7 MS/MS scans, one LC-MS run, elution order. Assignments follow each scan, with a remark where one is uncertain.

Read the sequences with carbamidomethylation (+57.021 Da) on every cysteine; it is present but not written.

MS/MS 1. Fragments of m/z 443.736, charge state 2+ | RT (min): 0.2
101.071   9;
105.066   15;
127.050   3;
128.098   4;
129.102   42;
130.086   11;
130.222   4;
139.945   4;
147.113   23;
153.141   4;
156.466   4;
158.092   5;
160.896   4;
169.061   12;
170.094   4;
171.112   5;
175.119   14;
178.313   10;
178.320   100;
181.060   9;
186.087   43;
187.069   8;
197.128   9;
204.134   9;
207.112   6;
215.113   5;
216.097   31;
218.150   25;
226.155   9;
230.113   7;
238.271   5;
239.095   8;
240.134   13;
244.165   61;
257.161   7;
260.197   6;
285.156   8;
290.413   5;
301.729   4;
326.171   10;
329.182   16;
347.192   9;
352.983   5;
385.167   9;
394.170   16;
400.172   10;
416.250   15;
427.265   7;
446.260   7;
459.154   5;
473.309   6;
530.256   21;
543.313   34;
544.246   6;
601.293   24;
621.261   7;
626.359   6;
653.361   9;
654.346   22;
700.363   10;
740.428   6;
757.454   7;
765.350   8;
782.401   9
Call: SQQPVEAK (confidence 0.95)
Calculated mass: 885.4556 Da | Share of listed intensity explained: 31% | Neutral mass: 885.457 Da
Annotated peaks:
101.071   9 "imm(Q)";
105.066   15 "?";
127.050   3 "?";
128.098   4 "?";
129.102   42 "y(1)-H2O";
130.086   11 "y(1)-NH3";
130.222   4 "?";
139.945   4 "?";
147.113   23 "y(1)";
153.141   4 "?";
156.466   4 "?";
158.092   5 "?";
160.896   4 "?";
169.061   12 "?";
170.094   4 "?";
171.112   5 "?";
175.119   14 "?";
178.313   10 "?";
178.320   100 "?";
181.060   9 "?";
186.087   43 "?";
187.069   8 "?";
197.128   9 "?";
204.134   9 "?";
207.112   6 "?";
215.113   5 "?";
216.097   31 "b(2)";
218.150   25 "y(2)";
226.155   9 "?";
230.113   7 "?";
238.271   5 "?";
239.095   8 "?";
240.134   13 "?";
244.165   61 "?";
257.161   7 "?";
260.197   6 "?";
285.156   8 "?";
290.413   5 "?";
301.729   4 "?";
326.171   10 "PVE internal";
329.182   16 "y(3)-H2O";
347.192   9 "y(3)";
352.983   5 "?";
385.167   9 "?";
394.170   16 "?";
400.172   10 "?";
416.250   15 "?";
427.265   7 "?";
446.260   7 "y(4)";
459.154   5 "?";
473.309   6 "?";
530.256   21 "?";
543.313   34 "y(5)";
544.246   6 "?";
601.293   24 "?";
621.261   7 "?";
626.359   6 "?";
653.361   9 "y(6)-H2O";
654.346   22 "y(6)-NH3";
700.363   10 "?";
740.428   6 "?";
757.454   7 "?";
765.350   8 "?";
782.401   9 "y(7)-NH3"

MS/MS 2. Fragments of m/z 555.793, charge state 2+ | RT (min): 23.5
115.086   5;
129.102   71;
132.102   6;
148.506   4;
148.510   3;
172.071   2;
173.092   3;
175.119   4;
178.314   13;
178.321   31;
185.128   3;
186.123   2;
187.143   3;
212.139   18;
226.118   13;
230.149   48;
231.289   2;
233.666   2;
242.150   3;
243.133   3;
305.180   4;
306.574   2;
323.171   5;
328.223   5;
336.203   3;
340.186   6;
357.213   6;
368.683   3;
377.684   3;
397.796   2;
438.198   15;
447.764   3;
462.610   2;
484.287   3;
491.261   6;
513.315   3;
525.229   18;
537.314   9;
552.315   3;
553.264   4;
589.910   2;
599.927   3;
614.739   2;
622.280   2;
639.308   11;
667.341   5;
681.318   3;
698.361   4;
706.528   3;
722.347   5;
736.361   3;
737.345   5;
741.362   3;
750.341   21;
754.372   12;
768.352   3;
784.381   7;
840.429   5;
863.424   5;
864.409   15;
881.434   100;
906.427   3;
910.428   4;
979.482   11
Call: TKPPQDSPQL (confidence 0.75) or TKPPENSPQL (confidence 0.15)
Neutral mass: 1109.571 Da
Annotated peaks for the first candidate:
115.086   5 "?";
129.102   71 "?";
132.102   6 "y(1)";
148.506   4 "?";
148.510   3 "?";
172.071   2 "?";
173.092   3 "?";
175.119   4 "?";
178.314   13 "?";
178.321   31 "?";
185.128   3 "?";
186.123   2 "?";
187.143   3 "?";
212.139   18 "b(2)-H2O";
226.118   13 "PQ internal";
230.149   48 "b(2)";
231.289   2 "?";
233.666   2 "?";
242.150   3 "y(2)-H2O";
243.133   3 "y(2)-NH3";
305.180   4 "?";
306.574   2 "?";
323.171   5 "PPQ internal";
328.223   5 "?";
336.203   3 "?";
340.186   6 "y(3)-NH3";
357.213   6 "y(3)";
368.683   3 "b(7)-H2O++";
377.684   3 "?";
397.796   2 "?";
438.198   15 "PPQD internal";
447.764   3 "?";
462.610   2 "?";
484.287   3 "?";
491.261   6 "?";
513.315   3 "?";
525.229   18 "PPQDS internal";
537.314   9 "?";
552.315   3 "b(5)";
553.264   4 "?";
589.910   2 "?";
599.927   3 "?";
614.739   2 "?";
622.280   2 "PPQDSP internal";
639.308   11 "?";
667.341   5 "b(6)";
681.318   3 "?";
698.361   4 "?";
706.528   3 "?";
722.347   5 "?";
736.361   3 "b(7)-H2O";
737.345   5 "b(7)-NH3";
741.362   3 "?";
750.341   21 "?";
754.372   12 "b(7)";
768.352   3 "?";
784.381   7 "y(7)";
840.429   5 "?";
863.424   5 "y(8)-H2O";
864.409   15 "y(8)-NH3";
881.434   100 "y(8)";
906.427   3 "?";
910.428   4 "?";
979.482   11 "b(9)"

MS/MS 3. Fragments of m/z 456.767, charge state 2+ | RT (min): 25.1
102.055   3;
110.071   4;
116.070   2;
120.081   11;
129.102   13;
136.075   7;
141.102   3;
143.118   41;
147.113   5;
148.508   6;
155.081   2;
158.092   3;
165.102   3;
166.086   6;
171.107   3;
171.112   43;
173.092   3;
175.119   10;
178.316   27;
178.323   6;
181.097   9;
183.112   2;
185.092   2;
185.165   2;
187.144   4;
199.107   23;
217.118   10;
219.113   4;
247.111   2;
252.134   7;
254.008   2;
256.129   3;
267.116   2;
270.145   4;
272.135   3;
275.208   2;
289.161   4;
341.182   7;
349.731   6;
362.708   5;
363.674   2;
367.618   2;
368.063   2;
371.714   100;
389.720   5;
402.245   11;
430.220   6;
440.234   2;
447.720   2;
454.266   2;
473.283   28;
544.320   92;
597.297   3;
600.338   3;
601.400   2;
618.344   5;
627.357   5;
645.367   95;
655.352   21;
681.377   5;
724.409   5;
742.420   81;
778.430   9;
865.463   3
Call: AVPTAALNR (confidence 0.99)
Calculated mass: 911.5189 Da | Share of listed intensity explained: 73% | Neutral mass: 911.519 Da
Annotated peaks:
102.055   3 "?";
110.071   4 "?";
116.070   2 "?";
120.081   11 "?";
129.102   13 "?";
136.075   7 "?";
141.102   3 "?";
143.118   41 "a(2)";
147.113   5 "?";
148.508   6 "?";
155.081   2 "TA-H2O internal";
158.092   3 "y(1)-NH3";
165.102   3 "?";
166.086   6 "?";
171.107   3 "?";
171.112   43 "b(2)";
173.092   3 "TA internal";
175.119   10 "y(1)";
178.316   27 "?";
178.323   6 "?";
181.097   9 "PT-H2O internal";
183.112   2 "?";
185.092   2 "?";
185.165   2 "?";
187.144   4 "?";
199.107   23 "PT internal";
217.118   10 "?";
219.113   4 "?";
247.111   2 "?";
252.134   7 "PTA-H2O internal";
254.008   2 "?";
256.129   3 "?";
267.116   2 "?";
270.145   4 "PTA internal";
272.135   3 "y(2)-NH3";
275.208   2 "?";
289.161   4 "y(2)";
341.182   7 "PTAA internal";
349.731   6 "?";
362.708   5 "y(7)-H2O++";
363.674   2 "?";
367.618   2 "?";
368.063   2 "?";
371.714   100 "y(7)++";
389.720   5 "?";
402.245   11 "y(3)";
430.220   6 "?";
440.234   2 "?";
447.720   2 "?";
454.266   2 "PTAAL internal";
473.283   28 "y(4)";
544.320   92 "y(5)";
597.297   3 "?";
600.338   3 "?";
601.400   2 "?";
618.344   5 "?";
627.357   5 "y(6)-H2O";
645.367   95 "y(6)";
655.352   21 "?";
681.377   5 "?";
724.409   5 "y(7)-H2O";
742.420   81 "y(7)";
778.430   9 "?";
865.463   3 "?"

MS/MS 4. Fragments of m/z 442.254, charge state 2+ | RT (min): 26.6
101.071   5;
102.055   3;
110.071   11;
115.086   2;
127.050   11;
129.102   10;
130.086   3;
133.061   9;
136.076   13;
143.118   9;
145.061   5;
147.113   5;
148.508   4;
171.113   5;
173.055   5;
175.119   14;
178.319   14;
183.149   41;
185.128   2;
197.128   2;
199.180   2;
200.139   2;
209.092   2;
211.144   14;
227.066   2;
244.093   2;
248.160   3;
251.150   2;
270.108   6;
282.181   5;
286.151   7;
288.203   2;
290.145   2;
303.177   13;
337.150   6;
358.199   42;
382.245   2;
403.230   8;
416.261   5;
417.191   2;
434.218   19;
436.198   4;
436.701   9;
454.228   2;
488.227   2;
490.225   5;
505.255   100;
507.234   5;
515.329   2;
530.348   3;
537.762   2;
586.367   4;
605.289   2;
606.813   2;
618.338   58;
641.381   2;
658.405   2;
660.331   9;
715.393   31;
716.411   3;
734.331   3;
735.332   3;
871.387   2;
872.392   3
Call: EPAAVLQR (confidence 0.85) or something else (confidence 0.15)
Calculated mass: 882.4923 Da | Share of listed intensity explained: 9% | Neutral mass: 882.493 Da
Annotated peaks:
101.071   5 "imm(Q)";
102.055   3 "a(1)";
110.071   11 "?";
115.086   2 "?";
127.050   11 "?";
129.102   10 "?";
130.086   3 "?";
133.061   9 "?";
136.076   13 "?";
143.118   9 "?";
145.061   5 "?";
147.113   5 "?";
148.508   4 "?";
171.113   5 "?";
173.055   5 "?";
175.119   14 "y(1)";
178.319   14 "?";
183.149   41 "?";
185.128   2 "?";
197.128   2 "?";
199.180   2 "?";
200.139   2 "?";
209.092   2 "b(2)-H2O";
211.144   14 "?";
227.066   2 "?";
244.093   2 "?";
248.160   3 "?";
251.150   2 "?";
270.108   6 "?";
282.181   5 "?";
286.151   7 "y(2)-NH3";
288.203   2 "?";
290.145   2 "?";
303.177   13 "y(2)";
337.150   6 "?";
358.199   42 "?";
382.245   2 "?";
403.230   8 "?";
416.261   5 "y(3)";
417.191   2 "?";
434.218   19 "?";
436.198   4 "?";
436.701   9 "?";
454.228   2 "?";
488.227   2 "?";
490.225   5 "?";
505.255   100 "?";
507.234   5 "?";
515.329   2 "y(4)";
530.348   3 "?";
537.762   2 "?";
586.367   4 "y(5)";
605.289   2 "?";
606.813   2 "?";
618.338   58 "?";
641.381   2 "?";
658.405   2 "?";
660.331   9 "?";
715.393   31 "?";
716.411   3 "?";
734.331   3 "?";
735.332   3 "?";
871.387   2 "?";
872.392   3 "?"
Likely interfering peptide: DQPIHESDLRD, charge 3, m/z 442.21; its peaks: 244.093 b(2); 290.145 y(2); 403.230 y(3); 454.228 b(4); 605.289 y(5); 734.331 y(6); 871.387 y(7)

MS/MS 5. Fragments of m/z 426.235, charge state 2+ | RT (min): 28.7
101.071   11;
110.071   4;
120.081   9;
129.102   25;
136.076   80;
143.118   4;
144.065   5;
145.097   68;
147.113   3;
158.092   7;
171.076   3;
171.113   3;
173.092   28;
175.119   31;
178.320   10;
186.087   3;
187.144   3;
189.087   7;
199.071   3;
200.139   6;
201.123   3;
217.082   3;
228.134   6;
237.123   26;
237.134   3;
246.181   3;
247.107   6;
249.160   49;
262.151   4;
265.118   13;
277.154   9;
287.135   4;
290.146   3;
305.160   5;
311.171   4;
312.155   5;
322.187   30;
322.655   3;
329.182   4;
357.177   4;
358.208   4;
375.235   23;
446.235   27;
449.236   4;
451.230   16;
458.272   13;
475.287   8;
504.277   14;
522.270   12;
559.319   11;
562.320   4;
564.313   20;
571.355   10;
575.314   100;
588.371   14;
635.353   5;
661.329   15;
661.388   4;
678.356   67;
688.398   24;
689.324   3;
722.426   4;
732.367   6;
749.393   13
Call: YLAESIR (confidence 0.85) or something else (confidence 0.15)
Calculated mass: 850.4549 Da | Share of listed intensity explained: 37% | Neutral mass: 850.455 Da
Annotated peaks:
101.071   11 "?";
110.071   4 "?";
120.081   9 "?";
129.102   25 "?";
136.076   80 "imm(Y)";
143.118   4 "?";
144.065   5 "?";
145.097   68 "?";
147.113   3 "?";
158.092   7 "y(1)-NH3";
171.076   3 "?";
171.113   3 "?";
173.092   28 "?";
175.119   31 "y(1)";
178.320   10 "?";
186.087   3 "?";
187.144   3 "?";
189.087   7 "?";
199.071   3 "?";
200.139   6 "?";
201.123   3 "?";
217.082   3 "?";
228.134   6 "?";
237.123   26 "?";
237.134   3 "?";
246.181   3 "?";
247.107   6 "?";
249.160   49 "a(2)";
262.151   4 "?";
265.118   13 "?";
277.154   9 "b(2)";
287.135   4 "?";
290.146   3 "?";
305.160   5 "?";
311.171   4 "?";
312.155   5 "?";
322.187   30 "?";
322.655   3 "?";
329.182   4 "?";
357.177   4 "?";
358.208   4 "y(3)-NH3";
375.235   23 "y(3)";
446.235   27 "?";
449.236   4 "?";
451.230   16 "?";
458.272   13 "?";
475.287   8 "?";
504.277   14 "y(4)";
522.270   12 "?";
559.319   11 "?";
562.320   4 "?";
564.313   20 "?";
571.355   10 "?";
575.314   100 "y(5)";
588.371   14 "?";
635.353   5 "?";
661.329   15 "?";
661.388   4 "?";
678.356   67 "?";
688.398   24 "y(6)";
689.324   3 "?";
722.426   4 "?";
732.367   6 "?";
749.393   13 "?"

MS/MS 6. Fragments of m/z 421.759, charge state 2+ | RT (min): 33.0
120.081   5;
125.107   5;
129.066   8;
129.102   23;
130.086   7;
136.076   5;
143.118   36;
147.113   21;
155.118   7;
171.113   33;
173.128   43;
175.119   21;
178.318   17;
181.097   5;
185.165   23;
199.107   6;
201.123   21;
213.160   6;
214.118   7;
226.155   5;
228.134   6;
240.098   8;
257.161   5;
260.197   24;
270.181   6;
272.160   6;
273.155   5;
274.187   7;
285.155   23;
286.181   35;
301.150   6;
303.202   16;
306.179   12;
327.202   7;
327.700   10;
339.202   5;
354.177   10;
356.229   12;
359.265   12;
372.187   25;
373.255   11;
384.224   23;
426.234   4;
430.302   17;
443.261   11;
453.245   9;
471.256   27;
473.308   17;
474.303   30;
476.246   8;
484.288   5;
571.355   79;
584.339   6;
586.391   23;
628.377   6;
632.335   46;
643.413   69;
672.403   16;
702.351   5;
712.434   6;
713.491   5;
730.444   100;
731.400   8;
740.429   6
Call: GLTPTVVR (confidence 0.70) or GITPTVVR (confidence 0.25)
Neutral mass: 841.503 Da
Annotated peaks for the first candidate:
120.081   5 "?";
125.107   5 "?";
129.066   8 "?";
129.102   23 "?";
130.086   7 "?";
136.076   5 "?";
143.118   36 "a(2)";
147.113   21 "?";
155.118   7 "?";
171.113   33 "b(2)";
173.128   43 "?";
175.119   21 "y(1)";
178.318   17 "?";
181.097   5 "?";
185.165   23 "?";
199.107   6 "?";
201.123   21 "?";
213.160   6 "?";
214.118   7 "?";
226.155   5 "?";
228.134   6 "?";
240.098   8 "?";
257.161   5 "y(2)-NH3";
260.197   24 "?";
270.181   6 "?";
272.160   6 "b(3)";
273.155   5 "?";
274.187   7 "y(2)";
285.155   23 "?";
286.181   35 "y(5)++";
301.150   6 "?";
303.202   16 "?";
306.179   12 "?";
327.202   7 "?";
327.700   10 "y(6)-H2O++";
339.202   5 "?";
354.177   10 "?";
356.229   12 "y(3)-NH3";
359.265   12 "?";
372.187   25 "?";
373.255   11 "y(3)";
384.224   23 "?";
426.234   4 "?";
430.302   17 "?";
443.261   11 "?";
453.245   9 "?";
471.256   27 "?";
473.308   17 "?";
474.303   30 "y(4)";
476.246   8 "?";
484.288   5 "?";
571.355   79 "y(5)";
584.339   6 "?";
586.391   23 "?";
628.377   6 "?";
632.335   46 "?";
643.413   69 "?";
672.403   16 "y(6)";
702.351   5 "?";
712.434   6 "?";
713.491   5 "?";
730.444   100 "?";
731.400   8 "?";
740.429   6 "?"
Likely interfering peptide: LSGGVAVIK, charge 2, m/z 422.27; its peaks: 147.113 y(1); 201.123 b(2); 260.197 y(2); 359.265 y(3); 430.302 y(4); 584.339 b(7); 586.391 y(6); 643.413 y(7); 730.444 y(8)

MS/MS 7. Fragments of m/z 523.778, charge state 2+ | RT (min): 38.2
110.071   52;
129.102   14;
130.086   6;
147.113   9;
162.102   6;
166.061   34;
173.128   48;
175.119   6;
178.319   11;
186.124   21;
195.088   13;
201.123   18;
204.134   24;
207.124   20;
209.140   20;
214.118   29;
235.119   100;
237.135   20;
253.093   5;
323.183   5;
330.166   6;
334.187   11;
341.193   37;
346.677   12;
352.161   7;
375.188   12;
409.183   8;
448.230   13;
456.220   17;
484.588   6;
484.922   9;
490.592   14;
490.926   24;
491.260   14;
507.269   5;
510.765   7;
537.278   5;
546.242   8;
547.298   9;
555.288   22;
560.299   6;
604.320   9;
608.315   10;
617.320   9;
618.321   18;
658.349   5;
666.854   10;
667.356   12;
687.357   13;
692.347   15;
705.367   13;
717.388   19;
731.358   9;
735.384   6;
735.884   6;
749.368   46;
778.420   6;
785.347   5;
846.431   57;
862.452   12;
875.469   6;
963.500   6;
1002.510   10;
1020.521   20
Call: TVEVNLTDR (confidence 0.50) or TVEVDKAER (confidence 0.15) or something else (confidence 0.35)
Neutral mass: 1045.541 Da
Annotated peaks for the first candidate:
110.071   52 "?";
129.102   14 "?";
130.086   6 "?";
147.113   9 "?";
162.102   6 "?";
166.061   34 "?";
173.128   48 "a(2)";
175.119   6 "y(1)";
178.319   11 "?";
186.124   21 "?";
195.088   13 "?";
201.123   18 "b(2)";
204.134   24 "?";
207.124   20 "?";
209.140   20 "?";
214.118   29 "?";
235.119   100 "?";
237.135   20 "?";
253.093   5 "?";
323.183   5 "?";
330.166   6 "b(3)";
334.187   11 "?";
341.193   37 "?";
346.677   12 "?";
352.161   7 "?";
375.188   12 "?";
409.183   8 "?";
448.230   13 "?";
456.220   17 "?";
484.588   6 "?";
484.922   9 "?";
490.592   14 "?";
490.926   24 "?";
491.260   14 "?";
507.269   5 "?";
510.765   7 "?";
537.278   5 "?";
546.242   8 "?";
547.298   9 "?";
555.288   22 "?";
560.299   6 "?";
604.320   9 "?";
608.315   10 "?";
617.320   9 "?";
618.321   18 "y(5)";
658.349   5 "?";
666.854   10 "?";
667.356   12 "?";
687.357   13 "?";
692.347   15 "?";
705.367   13 "?";
717.388   19 "y(6)";
731.358   9 "?";
735.384   6 "?";
735.884   6 "?";
749.368   46 "?";
778.420   6 "?";
785.347   5 "?";
846.431   57 "y(7)";
862.452   12 "?";
875.469   6 "?";
963.500   6 "?";
1002.510   10 "?";
1020.521   20 "?"

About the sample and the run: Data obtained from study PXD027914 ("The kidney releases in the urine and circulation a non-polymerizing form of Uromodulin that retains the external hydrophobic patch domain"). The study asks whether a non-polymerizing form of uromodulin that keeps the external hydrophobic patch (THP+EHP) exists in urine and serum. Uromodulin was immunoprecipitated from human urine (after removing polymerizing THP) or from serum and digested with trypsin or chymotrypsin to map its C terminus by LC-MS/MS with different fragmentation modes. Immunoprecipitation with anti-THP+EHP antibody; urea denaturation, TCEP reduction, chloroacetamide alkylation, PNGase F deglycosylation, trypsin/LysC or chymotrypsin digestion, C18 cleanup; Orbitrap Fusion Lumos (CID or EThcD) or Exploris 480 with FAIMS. Sample conditions: organism: Homo sapiens; method: Orbitrap Fusion Lumos, trypsin digest, EThcD. For digestion, trypsin was used. How were the ions fragmented? By HCD.